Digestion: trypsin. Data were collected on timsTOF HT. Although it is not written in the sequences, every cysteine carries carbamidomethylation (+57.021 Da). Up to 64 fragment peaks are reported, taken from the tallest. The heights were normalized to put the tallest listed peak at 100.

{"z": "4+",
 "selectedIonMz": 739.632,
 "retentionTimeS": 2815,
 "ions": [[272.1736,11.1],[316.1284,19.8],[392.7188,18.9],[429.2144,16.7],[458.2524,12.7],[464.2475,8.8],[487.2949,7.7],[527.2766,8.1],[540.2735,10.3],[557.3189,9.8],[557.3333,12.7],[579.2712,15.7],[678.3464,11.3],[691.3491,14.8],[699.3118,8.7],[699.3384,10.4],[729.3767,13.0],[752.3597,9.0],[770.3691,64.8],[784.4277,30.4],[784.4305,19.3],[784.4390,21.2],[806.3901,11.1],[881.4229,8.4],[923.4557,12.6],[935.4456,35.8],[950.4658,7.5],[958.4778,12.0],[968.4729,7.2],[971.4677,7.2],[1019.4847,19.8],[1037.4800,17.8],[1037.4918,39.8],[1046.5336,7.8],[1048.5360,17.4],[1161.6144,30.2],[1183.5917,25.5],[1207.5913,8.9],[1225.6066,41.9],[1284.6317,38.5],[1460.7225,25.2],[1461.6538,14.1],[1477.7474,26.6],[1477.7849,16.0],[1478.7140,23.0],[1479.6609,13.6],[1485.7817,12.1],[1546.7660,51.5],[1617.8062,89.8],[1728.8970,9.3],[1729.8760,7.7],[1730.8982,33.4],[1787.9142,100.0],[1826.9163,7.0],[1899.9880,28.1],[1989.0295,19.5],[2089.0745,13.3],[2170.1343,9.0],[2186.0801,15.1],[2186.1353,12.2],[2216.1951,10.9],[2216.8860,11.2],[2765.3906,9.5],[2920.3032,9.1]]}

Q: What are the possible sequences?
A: IPTQSGDAPTSLGIAYVTHFDPEAKPSR (98%)

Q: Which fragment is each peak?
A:
392.72: y7 2+
487.29: y4
527.28: b5
699.34: b7
729.38: y20 3+
752.36: b8-H2O
770.37: b8
784.43: y7
950.47: b10-H2O
968.47: b10
1037.49: b11-H2O
1046.53: y9
1183.59: y10
1207.59: b13-H2O
1225.61: b13
1284.63: y11
1546.77: y13
1617.81: y14
1730.90: y15
1787.91: y16
2089.07: y19
2186.14: y20
Likely co-fragmented peptide: WELLQQVDTSTR (2+, m/z 738.37): b2 316.13, b3 429.21, y4 464.25, y5 579.27, y6 678.35